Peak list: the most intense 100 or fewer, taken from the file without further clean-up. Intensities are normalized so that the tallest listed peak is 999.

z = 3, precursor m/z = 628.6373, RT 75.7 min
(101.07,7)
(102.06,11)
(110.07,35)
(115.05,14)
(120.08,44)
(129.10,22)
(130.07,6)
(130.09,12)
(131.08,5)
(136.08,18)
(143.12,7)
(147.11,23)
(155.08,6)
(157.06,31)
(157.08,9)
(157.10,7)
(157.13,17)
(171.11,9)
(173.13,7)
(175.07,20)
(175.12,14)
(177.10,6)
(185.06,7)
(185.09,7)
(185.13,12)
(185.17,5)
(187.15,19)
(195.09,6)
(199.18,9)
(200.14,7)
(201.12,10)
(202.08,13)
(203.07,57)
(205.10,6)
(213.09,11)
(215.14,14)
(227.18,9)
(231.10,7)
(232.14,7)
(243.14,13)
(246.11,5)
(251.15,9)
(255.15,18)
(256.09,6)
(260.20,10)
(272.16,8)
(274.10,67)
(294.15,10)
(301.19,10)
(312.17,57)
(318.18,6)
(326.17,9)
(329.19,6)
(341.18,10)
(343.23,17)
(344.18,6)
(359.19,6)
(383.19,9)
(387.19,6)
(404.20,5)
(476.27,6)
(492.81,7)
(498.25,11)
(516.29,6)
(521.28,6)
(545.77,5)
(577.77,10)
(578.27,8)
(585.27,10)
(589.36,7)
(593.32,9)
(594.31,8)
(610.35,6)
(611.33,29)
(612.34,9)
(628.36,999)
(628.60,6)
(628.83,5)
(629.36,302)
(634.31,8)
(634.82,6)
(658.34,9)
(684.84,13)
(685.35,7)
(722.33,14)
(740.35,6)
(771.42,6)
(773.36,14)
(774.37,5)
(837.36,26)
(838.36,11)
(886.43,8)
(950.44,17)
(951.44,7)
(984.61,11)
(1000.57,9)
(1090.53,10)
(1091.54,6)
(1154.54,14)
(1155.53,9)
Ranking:
  SDALETLGFLN(deam)HYQM(ox)K (99%)
Modifications: deamidation on N11 and oxidation on M15; Theoretical neutral mass: 1882.8771 Da; Precursor mass error: +6.9 ppm; From protein: Heterogeneous nuclear ribonucleoprotein L (HNRNPL, P14866); Residues: 553-568; Protein's organism: Homo sapiens
Assignments: b3 at 274.10; b2 at 203.07; immonium F at 120.08; immonium H at 110.07; y6 at 837.36; y1 at 147.11; y1-18 at 129.10; a2 at 175.07; immonium Y at 136.08; y7 at 950.44; y5 at 722.33; y6-64 at 773.36; y9 at 1154.54; y11^2+ at 684.84; y1-17 at 130.09; y6 isotope at 838.36; immonium E at 102.06; y9-64 at 1090.53; y9^2+ at 577.77; y4 at 585.27; y2 at 294.15; LET-18 internal at 326.17; y9 isotope at 1155.53; y5-64 at 658.34; y10^2+ at 634.31; y9^2+ isotope at 578.27; immonium Q at 101.07; b2-18 at 185.06; y7 isotope at 951.44; y11^2+ isotope at 685.35; LET internal at 344.18; y4-64 at 521.28; b3-18 at 256.09; LGF internal at 318.18; b4 at 387.19; a4 at 359.19; y9-64 isotope at 1091.54; y12-18^2+ at 740.35; y3-18 at 404.20; a3 at 246.11; y9-64^2+ at 545.77; y6-64 isotope at 774.37

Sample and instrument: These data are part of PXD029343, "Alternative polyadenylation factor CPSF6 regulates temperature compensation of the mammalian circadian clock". The sample was sourced from Homo sapiens. Sample conditions: strain: U-2 OS; material: cells. enzyme=trypsin. MS2 spectra: HCD, acquired on Q Exactive HF.